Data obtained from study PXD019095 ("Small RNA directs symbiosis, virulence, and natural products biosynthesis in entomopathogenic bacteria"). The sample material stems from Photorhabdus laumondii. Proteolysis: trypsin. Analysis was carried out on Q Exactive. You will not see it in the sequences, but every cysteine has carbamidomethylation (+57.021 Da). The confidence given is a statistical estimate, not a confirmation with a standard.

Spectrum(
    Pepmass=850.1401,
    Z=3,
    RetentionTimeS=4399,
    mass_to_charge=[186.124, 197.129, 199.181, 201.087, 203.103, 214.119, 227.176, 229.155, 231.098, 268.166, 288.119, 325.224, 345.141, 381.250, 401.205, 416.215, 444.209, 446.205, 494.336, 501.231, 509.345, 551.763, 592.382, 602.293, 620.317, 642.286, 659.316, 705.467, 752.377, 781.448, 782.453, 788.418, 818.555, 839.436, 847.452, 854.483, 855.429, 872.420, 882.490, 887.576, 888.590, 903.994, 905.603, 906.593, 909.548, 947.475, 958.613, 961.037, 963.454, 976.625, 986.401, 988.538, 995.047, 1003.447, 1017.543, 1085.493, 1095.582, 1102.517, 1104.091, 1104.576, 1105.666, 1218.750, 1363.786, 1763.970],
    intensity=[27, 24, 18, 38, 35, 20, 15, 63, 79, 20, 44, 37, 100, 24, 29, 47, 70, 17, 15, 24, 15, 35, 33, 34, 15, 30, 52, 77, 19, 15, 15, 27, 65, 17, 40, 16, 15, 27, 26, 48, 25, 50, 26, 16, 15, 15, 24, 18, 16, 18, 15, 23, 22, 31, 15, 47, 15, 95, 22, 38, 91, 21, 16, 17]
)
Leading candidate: TENVGPYQNVPVKPVAILSAEIIP (confidence 0.90)
Elemental formula: C117H190N28O35
Monoisotopic mass: 2547.3948 Da
Explained intensity: 50%
Cleavages seen: 10 of 23
From protein: Peptidyl-prolyl cis-trans isomerase (ppiA, A0A6L9JJK9)
Location: 166-189
Neutral mass: 2547.398 Da
Residues the ladder does not order: T1-E2, P6-N9, P11-A16, L18-E21, I23-P24
Interpreted peaks: a2 203.10, y2 229.16, b2 231.10, internal PVA 268.17, internal SAE 288.12, internal PVK 325.22, b3 345.14, internal PVAI 381.25, internal LSAE 401.21, a4 416.22, b4 444.21, internal GPYQ 446.21, internal PVAIL 494.34, b5 501.23, internal PVKPVA 592.38, internal PYQNV 602.29, b16^2+ 847.45, b17^2+ 903.99, b19-18^2+ 995.05, b9 1003.45, b10-17 1085.49, b21-17^2+ 1095.58, b10 1102.52, b21^2+ 1104.09, b21^2+ iso1 1104.58